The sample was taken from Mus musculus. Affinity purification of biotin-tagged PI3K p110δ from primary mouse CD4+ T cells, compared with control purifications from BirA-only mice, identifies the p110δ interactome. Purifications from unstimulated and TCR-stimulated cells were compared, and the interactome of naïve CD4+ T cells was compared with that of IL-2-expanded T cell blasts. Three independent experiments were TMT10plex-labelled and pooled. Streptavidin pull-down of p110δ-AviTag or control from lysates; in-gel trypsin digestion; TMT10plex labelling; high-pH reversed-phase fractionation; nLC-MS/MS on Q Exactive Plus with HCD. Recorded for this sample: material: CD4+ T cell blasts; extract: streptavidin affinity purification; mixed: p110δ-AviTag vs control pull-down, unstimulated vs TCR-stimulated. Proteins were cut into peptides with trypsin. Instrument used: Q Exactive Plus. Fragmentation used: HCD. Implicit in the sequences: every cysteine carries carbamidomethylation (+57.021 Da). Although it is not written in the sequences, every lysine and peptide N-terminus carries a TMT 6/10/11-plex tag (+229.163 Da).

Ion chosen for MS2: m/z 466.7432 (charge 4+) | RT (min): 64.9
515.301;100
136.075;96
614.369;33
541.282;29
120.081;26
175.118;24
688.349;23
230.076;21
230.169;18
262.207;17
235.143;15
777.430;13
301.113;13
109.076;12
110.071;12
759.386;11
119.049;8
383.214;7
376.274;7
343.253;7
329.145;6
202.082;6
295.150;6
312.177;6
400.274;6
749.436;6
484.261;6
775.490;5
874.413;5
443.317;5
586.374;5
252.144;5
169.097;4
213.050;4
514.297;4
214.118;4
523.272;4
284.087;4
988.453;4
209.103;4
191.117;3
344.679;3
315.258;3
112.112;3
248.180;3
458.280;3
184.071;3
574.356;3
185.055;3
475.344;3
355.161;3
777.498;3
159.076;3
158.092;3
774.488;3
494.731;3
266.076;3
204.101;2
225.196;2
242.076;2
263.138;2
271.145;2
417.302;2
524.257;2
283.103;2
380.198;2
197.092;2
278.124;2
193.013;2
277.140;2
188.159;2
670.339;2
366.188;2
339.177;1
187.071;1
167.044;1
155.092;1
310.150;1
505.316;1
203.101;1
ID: LGDVYVNDAFGTAHR
Match probability: 0.99
Intensity explained: 80%; Backbone bonds with an ion: 14 of 14; Stretches of unproven order: none
Annotation:
  110.071 immonium H
  120.081 immonium F
  136.075 immonium Y
  158.092 y1-NH3
  159.076 internal GT
  175.118 y1
  187.071 internal DA
  202.082 internal ND-CO
  209.103 internal AH
  214.118 internal VN
  230.076 internal ND
  230.169 tag ion
  235.143 internal VY-CO
  263.138 internal VY
  271.145 y5++
  295.150 y2-NH3
  301.113 internal NDA
  310.150 internal TAH
  312.177 y2
  315.258 a1
  329.145 internal VND
  343.253 b1
  344.679 y6++
  366.188 y3-NH3
  380.198 y7++
  383.214 y3
  400.274 b2
  484.261 y4
  494.731 y9++
  515.301 b3
  523.272 y5-H2O
  524.257 y5-NH3
  541.282 y5
  586.374 a4
  614.369 b4
  670.339 y6-H2O
  688.349 y6
  749.436 a5
  759.386 y7
  777.430 b5
  874.413 y8
  988.453 y9